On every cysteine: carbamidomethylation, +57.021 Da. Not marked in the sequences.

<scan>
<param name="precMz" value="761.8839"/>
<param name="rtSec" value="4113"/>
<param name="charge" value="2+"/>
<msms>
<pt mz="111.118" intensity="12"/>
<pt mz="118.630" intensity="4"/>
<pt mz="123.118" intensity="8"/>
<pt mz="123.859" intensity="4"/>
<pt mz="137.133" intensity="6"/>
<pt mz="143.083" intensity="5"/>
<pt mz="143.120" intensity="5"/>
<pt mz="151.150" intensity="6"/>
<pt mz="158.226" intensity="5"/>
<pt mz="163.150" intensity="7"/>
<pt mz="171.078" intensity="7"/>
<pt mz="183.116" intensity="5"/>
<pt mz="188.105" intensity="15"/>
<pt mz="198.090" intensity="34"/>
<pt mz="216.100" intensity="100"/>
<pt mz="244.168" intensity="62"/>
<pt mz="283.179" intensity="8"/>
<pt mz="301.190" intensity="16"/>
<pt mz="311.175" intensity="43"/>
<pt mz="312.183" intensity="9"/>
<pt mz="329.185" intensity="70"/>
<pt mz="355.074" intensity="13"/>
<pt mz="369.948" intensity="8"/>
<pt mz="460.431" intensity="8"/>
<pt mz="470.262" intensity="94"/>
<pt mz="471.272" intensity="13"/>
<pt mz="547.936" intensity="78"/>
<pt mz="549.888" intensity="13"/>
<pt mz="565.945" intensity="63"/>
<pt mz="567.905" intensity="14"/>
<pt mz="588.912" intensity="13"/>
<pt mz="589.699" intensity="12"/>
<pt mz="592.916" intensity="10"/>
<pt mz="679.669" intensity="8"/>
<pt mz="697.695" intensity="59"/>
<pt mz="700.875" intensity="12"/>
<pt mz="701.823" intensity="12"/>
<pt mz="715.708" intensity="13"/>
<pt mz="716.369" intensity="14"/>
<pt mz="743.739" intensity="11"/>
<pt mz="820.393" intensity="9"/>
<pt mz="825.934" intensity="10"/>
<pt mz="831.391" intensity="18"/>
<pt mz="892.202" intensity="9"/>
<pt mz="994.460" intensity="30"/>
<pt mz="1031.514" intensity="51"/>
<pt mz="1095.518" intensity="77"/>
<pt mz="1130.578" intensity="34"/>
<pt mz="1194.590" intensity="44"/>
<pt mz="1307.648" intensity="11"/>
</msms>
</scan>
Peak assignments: y2 +PK (244.168), y4 +PE (470.262), y6 +M[+15.9949]V (716.369), y7 +D (831.391), y8 +Y (994.460), y9 +T (1095.518), y10 +V (1194.590), y11 +L (1307.648), b2 +NT (216.100), b3 +L (329.185), y9-CH4SO (1031.514), y10-CH4SO (1130.578), b2-H2O (198.090), b3-H2O (311.175), a2 (188.105), a3 (301.190)
Plausible peptides:
#1 NTLVTYDM[+15.9949]VPEPK (0.99)
Modifications: oxidation on M8; Elemental formula: C67H107N15O23S; Monoisotopic mass: 1521.7385 Da; Precursor mass error: +9.7 ppm; Share of listed intensity explained: 60%; Cleavages seen: 8 of 12; From protein: Cytochrome c oxidase subunit 5A, mitochondrial (COX5A, P20674); Position in protein: 75-87

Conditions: Organism(s): Homo sapiens. Fragmented using HCD.